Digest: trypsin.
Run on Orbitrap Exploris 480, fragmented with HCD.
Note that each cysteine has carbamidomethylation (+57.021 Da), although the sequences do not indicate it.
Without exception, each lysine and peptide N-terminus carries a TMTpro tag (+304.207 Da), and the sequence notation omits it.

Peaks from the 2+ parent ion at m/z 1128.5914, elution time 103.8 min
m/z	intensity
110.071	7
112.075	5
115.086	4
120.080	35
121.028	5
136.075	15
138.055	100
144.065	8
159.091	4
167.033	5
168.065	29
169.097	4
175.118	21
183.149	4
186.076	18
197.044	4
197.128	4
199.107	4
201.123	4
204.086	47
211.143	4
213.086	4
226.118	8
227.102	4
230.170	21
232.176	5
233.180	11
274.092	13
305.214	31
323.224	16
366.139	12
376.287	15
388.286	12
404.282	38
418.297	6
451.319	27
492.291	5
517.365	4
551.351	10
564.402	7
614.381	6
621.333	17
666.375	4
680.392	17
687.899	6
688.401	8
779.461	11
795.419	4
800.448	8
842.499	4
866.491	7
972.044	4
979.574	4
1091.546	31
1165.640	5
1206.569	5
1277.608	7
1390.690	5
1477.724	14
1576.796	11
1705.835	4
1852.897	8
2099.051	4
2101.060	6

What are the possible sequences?
VFEVSLADLQNDEVAFR
Match probability: 0.99

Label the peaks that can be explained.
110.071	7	?
112.075	5	?
115.086	4	?
120.080	35	imm F
121.028	5	?
136.075	15	?
138.055	100	?
144.065	8	?
159.091	4	?
167.033	5	?
168.065	29	?
169.097	4	?
175.118	21	y(1)+
183.149	4	?
186.076	18	?
197.044	4	?
197.128	4	?
199.107	4	?
201.123	4	?
204.086	47	?
211.143	4	?
213.086	4	?
226.118	8	?
227.102	4	?
230.170	21	?
232.176	5	?
233.180	11	?
274.092	13	?
305.214	31	cleaved tag
323.224	16	?
366.139	12	?
376.287	15	a(1)+
388.286	12	?
404.282	38	b(1)+
418.297	6	?
451.319	27	?
492.291	5	y(4)+
517.365	4	?
551.351	10	b(2)+
564.402	7	?
614.381	6	?
621.333	17	y(5)+
666.375	4	?
680.392	17	b(3)+
687.899	6	?
688.401	8	?
779.461	11	b(4)+
795.419	4	?
800.448	8	?
842.499	4	?
866.491	7	b(5)+
972.044	4	?
979.574	4	b(6)+
1091.546	31	y(9)+
1165.640	5	b(8)+
1206.569	5	y(10)+
1277.608	7	y(11)+
1390.690	5	y(12)+
1477.724	14	y(13)+
1576.796	11	y(14)+
1705.835	4	y(15)+
1852.897	8	y(16)+
2099.051	4	?
2101.060	6	?